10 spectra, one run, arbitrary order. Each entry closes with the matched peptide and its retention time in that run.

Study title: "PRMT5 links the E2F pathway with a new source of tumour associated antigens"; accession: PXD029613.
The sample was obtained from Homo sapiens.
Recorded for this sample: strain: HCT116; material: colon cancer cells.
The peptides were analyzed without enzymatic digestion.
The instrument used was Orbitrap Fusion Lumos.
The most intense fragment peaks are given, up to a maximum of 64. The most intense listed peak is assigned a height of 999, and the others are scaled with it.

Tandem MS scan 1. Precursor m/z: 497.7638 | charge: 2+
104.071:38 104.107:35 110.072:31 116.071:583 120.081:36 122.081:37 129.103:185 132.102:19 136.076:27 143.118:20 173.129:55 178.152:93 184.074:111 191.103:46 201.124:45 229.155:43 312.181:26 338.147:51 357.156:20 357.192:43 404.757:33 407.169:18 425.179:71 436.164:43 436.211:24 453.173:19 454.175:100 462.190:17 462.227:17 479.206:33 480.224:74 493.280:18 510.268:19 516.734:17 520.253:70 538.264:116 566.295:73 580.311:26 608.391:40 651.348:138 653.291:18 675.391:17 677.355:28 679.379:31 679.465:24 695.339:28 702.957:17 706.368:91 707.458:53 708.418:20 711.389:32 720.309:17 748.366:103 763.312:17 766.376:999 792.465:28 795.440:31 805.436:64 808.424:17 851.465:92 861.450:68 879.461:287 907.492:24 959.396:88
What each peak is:
  116.071 y1
  229.155 y2
  338.147 b3
  425.179 b4
  538.264 b5
  651.348 b6
  766.376 b7
  879.461 b8
  407.169 b4-H2O
  520.253 b5-H2O
  748.366 b7-H2O
  861.450 b8-H2O
  510.268 a5
  851.465 a8
  173.129 internal-SL-CO
  201.124 internal-SL
  110.072 immonium H
Possible peptides:
#1 AEHSLLDLP 99%
Recorded at 66.9 min

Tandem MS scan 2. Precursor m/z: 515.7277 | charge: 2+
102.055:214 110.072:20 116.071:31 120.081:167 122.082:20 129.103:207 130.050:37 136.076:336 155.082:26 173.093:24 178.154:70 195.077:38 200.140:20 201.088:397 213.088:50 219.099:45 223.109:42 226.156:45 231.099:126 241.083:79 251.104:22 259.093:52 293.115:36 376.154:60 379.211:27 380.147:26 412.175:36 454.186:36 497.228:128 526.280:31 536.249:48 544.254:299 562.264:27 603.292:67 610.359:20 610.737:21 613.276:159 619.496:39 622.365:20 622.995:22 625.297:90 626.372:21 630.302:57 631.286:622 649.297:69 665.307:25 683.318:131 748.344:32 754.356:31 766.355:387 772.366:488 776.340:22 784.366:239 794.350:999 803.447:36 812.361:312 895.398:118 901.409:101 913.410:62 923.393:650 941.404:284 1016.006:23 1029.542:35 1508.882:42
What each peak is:
  219.099 y2
  625.297 y5
  772.366 y6
  901.409 y7
  259.093 b2
  562.264 b4
  649.297 b5
  812.361 b6
  941.404 b7
  201.088 y2-H2O
  754.356 y6-H2O
  241.083 b2-H2O
  544.254 b4-H2O
  631.286 b5-H2O
  794.350 b6-H2O
  923.393 b7-H2O
  102.055 a1
  231.099 a2
  784.366 a6
  913.410 a7
  223.109 internal-SY-CO
  251.104 internal-SY
  293.115 internal-YE
  380.147 internal-SYE
  536.249 internal-RSYE
  120.081 immonium F
  136.076 immonium Y
Possible peptides:
#1 EEFRSYEA 99%
Recorded at 40.4 min

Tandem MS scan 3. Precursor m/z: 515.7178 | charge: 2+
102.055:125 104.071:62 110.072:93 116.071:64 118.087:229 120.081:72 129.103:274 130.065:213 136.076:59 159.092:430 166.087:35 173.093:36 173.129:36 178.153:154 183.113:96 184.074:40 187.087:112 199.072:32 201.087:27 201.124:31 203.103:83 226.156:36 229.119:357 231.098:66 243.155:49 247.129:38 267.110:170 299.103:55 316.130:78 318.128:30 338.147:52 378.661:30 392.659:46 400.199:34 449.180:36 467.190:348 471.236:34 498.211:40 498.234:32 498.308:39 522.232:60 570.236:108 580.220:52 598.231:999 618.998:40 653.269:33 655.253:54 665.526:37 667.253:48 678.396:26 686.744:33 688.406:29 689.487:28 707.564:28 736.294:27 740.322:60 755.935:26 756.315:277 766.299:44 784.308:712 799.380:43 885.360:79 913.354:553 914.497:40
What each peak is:
  118.087 y1
  247.129 y2
  267.110 b2
  338.147 b3
  467.190 b4
  598.231 b5
  784.308 b6
  392.659 b6++
  913.354 b7
  229.119 y2-H2O
  449.180 b4-H2O
  580.220 b5-H2O
  766.299 b6-H2O
  570.236 a5
  756.315 a6
  885.360 a7
  173.093 internal-EA-CO
  201.087 internal-EA
  316.130 internal-WE
  318.128 internal-MW
  102.055 immonium E
  110.072 immonium H
  159.092 immonium W
Possible peptides:
#1 HEAEMWEV 99%
Recorded at 57.5 min

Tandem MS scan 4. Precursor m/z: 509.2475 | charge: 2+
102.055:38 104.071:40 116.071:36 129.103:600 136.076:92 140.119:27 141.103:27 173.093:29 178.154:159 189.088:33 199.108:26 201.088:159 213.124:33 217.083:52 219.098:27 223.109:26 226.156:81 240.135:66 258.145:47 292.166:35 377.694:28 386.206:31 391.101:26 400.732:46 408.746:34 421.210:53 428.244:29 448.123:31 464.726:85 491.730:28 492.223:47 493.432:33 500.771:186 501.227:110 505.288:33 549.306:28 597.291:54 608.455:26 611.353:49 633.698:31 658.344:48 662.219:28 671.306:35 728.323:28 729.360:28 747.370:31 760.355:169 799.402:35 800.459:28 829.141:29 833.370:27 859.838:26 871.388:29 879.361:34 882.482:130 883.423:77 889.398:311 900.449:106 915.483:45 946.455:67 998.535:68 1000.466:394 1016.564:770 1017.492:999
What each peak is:
  219.098 y2
  597.291 y5
  760.355 y6
  889.398 y7
  258.145 b2
  421.210 b3
  549.306 b4
  799.402 b6
  464.726 b7++
  201.088 y2-H2O
  871.388 y7-H2O
  240.135 b2-H2O
  1017.492 parent
  102.055 immonium E
  136.076 immonium Y
Possible peptides:
#1 KEYKSYEA 99%
Recorded at 25.8 min

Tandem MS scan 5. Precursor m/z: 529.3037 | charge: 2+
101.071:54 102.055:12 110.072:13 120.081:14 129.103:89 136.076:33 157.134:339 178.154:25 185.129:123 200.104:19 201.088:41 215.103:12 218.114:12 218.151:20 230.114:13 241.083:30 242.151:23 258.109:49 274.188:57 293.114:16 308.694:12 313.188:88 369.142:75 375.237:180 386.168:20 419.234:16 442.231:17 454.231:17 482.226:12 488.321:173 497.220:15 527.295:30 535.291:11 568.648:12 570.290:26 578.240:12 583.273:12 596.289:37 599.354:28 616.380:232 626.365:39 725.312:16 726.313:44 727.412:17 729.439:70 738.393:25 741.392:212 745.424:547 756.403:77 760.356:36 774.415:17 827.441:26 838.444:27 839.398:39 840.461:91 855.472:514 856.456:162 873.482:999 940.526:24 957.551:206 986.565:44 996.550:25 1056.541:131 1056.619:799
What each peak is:
  274.188 y2
  375.237 y3
  488.321 y4
  616.380 y5
  308.694 y5++
  745.424 y6
  873.482 y7
  986.565 y8
  185.129 b2
  313.188 b3
  442.231 b4
  570.290 b5
  940.526 b8
  599.354 y5-NH3
  727.412 y6-H2O
  855.472 y7-H2O
  856.456 y7-NH3
  157.134 a2
  230.114 internal-QE-CO
  242.151 internal-IQ
  258.109 internal-QE
  386.168 internal-QEQ
  101.071 immonium Q
  102.055 immonium E
Possible peptides:
#1 AIQEQITRV 99%
Recorded at 45.0 min

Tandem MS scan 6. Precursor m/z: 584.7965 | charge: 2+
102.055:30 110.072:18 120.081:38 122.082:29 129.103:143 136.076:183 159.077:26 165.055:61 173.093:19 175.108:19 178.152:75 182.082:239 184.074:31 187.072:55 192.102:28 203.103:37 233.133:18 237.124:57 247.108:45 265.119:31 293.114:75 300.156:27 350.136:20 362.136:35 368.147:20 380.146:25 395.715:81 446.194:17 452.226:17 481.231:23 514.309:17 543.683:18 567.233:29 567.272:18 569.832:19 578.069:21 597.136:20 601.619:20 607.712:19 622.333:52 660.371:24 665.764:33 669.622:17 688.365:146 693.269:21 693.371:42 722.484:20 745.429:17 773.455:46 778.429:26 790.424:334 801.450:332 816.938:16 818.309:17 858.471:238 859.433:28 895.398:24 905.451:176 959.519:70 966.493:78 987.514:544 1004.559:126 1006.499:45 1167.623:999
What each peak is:
  182.082 y1
  368.147 y3
  481.231 y4
  966.493 y8
  203.103 b2
  688.365 b6
  801.450 b7
  858.471 b8
  987.514 b9
  293.114 y2-H2O
  350.136 y3-H2O
  175.108 a2
  660.371 a6
  773.455 a7
  959.519 a9
  300.156 internal-LGE
  102.055 immonium E
  136.076 immonium Y
Possible peptides:
#1 TTERTVLGEY 99%
Probable co-eluting peptide: YTDPAGLRNY/2 at m/z 585.28, with b2 265.119, b3 380.146, y3 452.226, y5 622.333, y6 693.371, y7 790.424, y8 905.451, y9 1006.499
Recorded at 48.7 min

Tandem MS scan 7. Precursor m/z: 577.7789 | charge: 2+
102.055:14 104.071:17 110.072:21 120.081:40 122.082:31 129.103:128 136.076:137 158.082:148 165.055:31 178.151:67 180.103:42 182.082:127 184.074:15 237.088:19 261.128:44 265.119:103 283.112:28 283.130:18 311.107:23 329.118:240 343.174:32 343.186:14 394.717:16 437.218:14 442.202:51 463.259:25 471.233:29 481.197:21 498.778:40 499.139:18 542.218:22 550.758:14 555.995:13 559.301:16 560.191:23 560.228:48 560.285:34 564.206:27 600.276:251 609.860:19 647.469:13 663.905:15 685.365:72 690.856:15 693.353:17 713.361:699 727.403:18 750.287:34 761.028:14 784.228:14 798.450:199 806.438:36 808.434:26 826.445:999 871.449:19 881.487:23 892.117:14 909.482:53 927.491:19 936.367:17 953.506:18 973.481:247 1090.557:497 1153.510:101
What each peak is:
  182.082 y1
  329.118 y2
  442.202 y3
  343.174 b3
  471.233 b4
  600.276 b5
  713.361 b6
  826.445 b7
  973.481 b8
  265.119 y2-CH4SO
  311.107 y2-H2O
  808.434 b7-H2O
  909.482 b8-CH4SO
  685.365 a6
  798.450 a7
  261.128 internal-LM[Oxidation]
  102.055 immonium E
  136.076 immonium Y
Possible peptides:
#1 RADQELLM[Oxidation]Y 99%
Recorded at 55.0 min

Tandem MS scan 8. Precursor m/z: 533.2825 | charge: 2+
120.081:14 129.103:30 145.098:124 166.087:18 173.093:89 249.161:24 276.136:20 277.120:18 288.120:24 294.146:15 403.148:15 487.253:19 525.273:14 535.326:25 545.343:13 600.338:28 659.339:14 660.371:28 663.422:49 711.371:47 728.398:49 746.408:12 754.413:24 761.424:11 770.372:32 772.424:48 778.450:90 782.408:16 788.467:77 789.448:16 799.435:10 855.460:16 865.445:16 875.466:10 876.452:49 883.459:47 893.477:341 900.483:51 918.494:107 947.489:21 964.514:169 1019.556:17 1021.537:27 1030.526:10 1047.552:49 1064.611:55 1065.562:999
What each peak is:
  166.087 y1
  294.146 y2
  535.326 y4
  663.422 y5
  778.450 y6
  893.477 y7
  964.514 y8
  173.093 b2
  288.120 b3
  403.148 b4
  659.339 b6
  772.424 b7
  900.483 b8
  276.136 y2-H2O
  277.120 y2-NH3
  761.424 y6-NH3
  875.466 y7-H2O
  876.452 y7-NH3
  947.489 y8-NH3
  754.413 b7-H2O
  883.459 b8-NH3
  145.098 a2
  1065.562 parent
  487.253 internal-DDKK
  120.081 immonium F
Possible peptides:
#1 TADDKKLQF 99%
Recorded at 36.8 min

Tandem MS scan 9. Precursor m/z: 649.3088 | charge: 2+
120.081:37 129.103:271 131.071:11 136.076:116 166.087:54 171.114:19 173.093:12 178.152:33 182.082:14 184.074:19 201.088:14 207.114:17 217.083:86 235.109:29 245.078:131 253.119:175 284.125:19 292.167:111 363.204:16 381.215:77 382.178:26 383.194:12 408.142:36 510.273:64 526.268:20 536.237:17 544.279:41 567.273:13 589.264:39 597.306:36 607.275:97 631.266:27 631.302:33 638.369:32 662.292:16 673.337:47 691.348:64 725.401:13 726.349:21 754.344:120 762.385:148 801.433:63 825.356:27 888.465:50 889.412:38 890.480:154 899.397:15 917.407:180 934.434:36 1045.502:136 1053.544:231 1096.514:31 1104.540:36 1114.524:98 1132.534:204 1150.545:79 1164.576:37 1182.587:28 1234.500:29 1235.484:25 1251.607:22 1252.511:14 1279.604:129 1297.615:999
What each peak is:
  166.087 y1
  253.119 y2
  381.215 y3
  544.279 y4
  691.348 y5
  762.385 y6
  890.480 y7
  1053.544 y8
  1182.587 y9
  245.078 b2
  408.142 b3
  536.237 b4
  607.275 b5
  754.344 b6
  917.407 b7
  1045.502 b8
  1132.534 b9
  235.109 y2-H2O
  363.204 y3-H2O
  526.268 y4-H2O
  673.337 y5-H2O
  1164.576 y9-H2O
  589.264 b5-H2O
  899.397 b7-H2O
  1114.524 b9-H2O
  217.083 a2
  726.349 a6
  889.412 a7
  1104.540 a9
  1297.615 parent
  292.167 internal-YK
  382.178 internal-AFY
  510.273 internal-YKAF
  120.081 immonium F
  136.076 immonium Y
Possible peptides:
#1 DEYKAFYKSF 99%
Recorded at 57.4 min

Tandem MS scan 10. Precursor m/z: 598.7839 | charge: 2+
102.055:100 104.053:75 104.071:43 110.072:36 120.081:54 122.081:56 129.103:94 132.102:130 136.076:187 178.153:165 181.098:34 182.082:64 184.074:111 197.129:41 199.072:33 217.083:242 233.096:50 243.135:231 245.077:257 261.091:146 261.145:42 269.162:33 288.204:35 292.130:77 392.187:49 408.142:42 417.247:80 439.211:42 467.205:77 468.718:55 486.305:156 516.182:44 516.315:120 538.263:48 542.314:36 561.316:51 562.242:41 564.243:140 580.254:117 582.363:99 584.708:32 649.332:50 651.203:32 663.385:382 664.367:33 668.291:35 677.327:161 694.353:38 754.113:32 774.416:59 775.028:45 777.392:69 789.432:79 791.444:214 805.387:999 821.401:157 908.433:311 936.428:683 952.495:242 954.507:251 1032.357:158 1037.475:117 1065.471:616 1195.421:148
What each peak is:
  132.102 y1
  261.145 y2
  392.187 y3
  789.432 y6
  952.495 y7
  245.077 b2
  408.142 b3
  564.243 b4
  677.327 b5
  805.387 b6
  936.428 b7
  468.718 b7++
  1065.471 b8
  243.135 y2-H2O
  217.083 a2
  649.332 a5
  777.392 a6
  908.433 a7
  1037.475 a8
  233.096 internal-ME-CO
  261.091 internal-ME
  561.316 internal-YRIQ
  102.055 immonium E
  104.053 immonium M
  136.076 immonium Y
Possible peptides:
#1 DEYRIQMEL 99%
Recorded at 71.8 min